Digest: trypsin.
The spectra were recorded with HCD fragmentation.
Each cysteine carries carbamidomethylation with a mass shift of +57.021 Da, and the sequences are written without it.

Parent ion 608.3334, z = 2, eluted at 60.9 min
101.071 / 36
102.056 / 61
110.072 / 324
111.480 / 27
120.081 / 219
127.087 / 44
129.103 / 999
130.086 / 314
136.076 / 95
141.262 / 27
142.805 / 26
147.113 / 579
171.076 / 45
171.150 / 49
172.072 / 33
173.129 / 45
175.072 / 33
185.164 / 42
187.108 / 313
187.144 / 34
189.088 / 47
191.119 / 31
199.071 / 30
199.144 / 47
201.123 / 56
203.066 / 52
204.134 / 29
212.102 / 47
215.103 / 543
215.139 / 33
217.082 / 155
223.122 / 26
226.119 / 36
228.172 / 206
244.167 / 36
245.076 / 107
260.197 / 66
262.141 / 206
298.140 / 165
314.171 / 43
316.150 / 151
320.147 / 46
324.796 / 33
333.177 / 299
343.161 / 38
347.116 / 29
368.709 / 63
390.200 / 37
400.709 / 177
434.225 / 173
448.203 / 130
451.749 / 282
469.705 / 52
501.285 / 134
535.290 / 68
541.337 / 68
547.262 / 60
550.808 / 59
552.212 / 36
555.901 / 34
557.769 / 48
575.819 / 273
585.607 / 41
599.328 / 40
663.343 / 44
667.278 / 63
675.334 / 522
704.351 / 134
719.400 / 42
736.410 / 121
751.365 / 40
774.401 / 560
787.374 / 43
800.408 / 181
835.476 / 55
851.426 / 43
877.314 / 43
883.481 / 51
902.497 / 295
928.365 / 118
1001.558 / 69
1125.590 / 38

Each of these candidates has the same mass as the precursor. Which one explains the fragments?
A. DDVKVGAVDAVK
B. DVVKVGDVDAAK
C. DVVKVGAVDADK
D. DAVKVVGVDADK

The peptide is DVVKVGAVDADK (C). The matched b and y ions number 3 for A, 12 for B, 17 for C and 8 for D.

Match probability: 0.99
Ion assignments:
| m/z | ion |
|---|---|
| 129.103 | y1-18 |
| 130.086 | y1-17 |
| 147.113 | y1 |
| 171.150 | VV-28 internal |
| 187.108 | a2 |
| 199.144 | VV internal |
| 215.103 | b2 |
| 228.172 | VK internal |
| 262.141 | y2 |
| 314.171 | b3 |
| 316.150 | y3-17 |
| 333.177 | y3 |
| 343.161 | GAVD internal |
| 448.203 | y4 |
| 451.749 | y9^2 |
| 501.285 | y10^2 |
| 535.290 | b11^2 |
| 541.337 | b5 |
| 547.262 | y5 |
| 550.808 | y11^2 |
| 599.328 | precursor-18^2 |
| 675.334 | y7 |
| 774.401 | y8 |
| 883.481 | b9 |
| 902.497 | y9 |
| 1001.558 | y10 |